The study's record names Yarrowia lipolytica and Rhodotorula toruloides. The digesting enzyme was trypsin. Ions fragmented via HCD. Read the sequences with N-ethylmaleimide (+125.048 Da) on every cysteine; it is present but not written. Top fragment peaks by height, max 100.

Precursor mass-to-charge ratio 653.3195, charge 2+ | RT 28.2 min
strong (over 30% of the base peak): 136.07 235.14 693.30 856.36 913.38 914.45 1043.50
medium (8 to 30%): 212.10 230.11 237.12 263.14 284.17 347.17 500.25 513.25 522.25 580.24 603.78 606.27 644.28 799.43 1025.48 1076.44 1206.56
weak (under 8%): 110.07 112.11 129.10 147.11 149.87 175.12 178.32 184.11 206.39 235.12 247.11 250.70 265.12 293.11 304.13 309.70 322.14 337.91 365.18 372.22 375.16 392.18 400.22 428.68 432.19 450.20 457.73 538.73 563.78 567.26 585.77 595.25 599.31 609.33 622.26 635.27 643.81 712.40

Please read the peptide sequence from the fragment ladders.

Neutral mass 1304.624 Da (precursor m/z 653.3195, 2+).

Here is the y series, read from the C-terminus and starting from water plus a proton (19.018):
y1 147.11: +128.09 = K
y2 284.17: +137.06 = H
y4 500.25: +216.08 = a gap consistent with D + T, or E + S
y5 599.31: +99.06 = V
y6 712.40: +113.09 = L/I
y7 799.43: +87.03 = S
y8 914.45: +115.02 = a gap consistent with D
y9 1043.50: +129.05 = E
y10 1206.56: +163.06 = Y
From the last y ion up to MH+: 99.07 = V

Series: b; read from: N-terminus; start: a proton (1.007):
b2 263.14: +262.13 = a gap consistent with V + Y
b3 392.18: +129.04 = E

Reading, N- to C-terminus: VYE<115.02>SLV<216.08>HK (unresolved stretches are given as masses). L is written for L/I.

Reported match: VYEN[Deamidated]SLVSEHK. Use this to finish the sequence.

Gap 115.02 -> N[Deamidated] (115.027)
Gap 216.08 -> SE (216.075)
Its calculated mass is 1304.625 Da, and the precursor gives 1304.624.

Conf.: very high
Assigned peaks:
Imm-H: 110.07
y1-H2O: 129.10
Imm-Y: 136.07
y1: 147.11
a2: 235.14
b2: 263.14
internal YE-CO: 265.12
y2: 284.17
internal YE: 293.11
b3: 392.18
y7++: 400.22
y8++: 457.73
y4: 500.25
y9-H2O++: 513.25
y9++: 522.25
y5: 599.31
y10++: 603.78
y6: 712.40
y7: 799.43
y8: 914.45
y9-H2O: 1025.48
y9: 1043.50
y10: 1206.56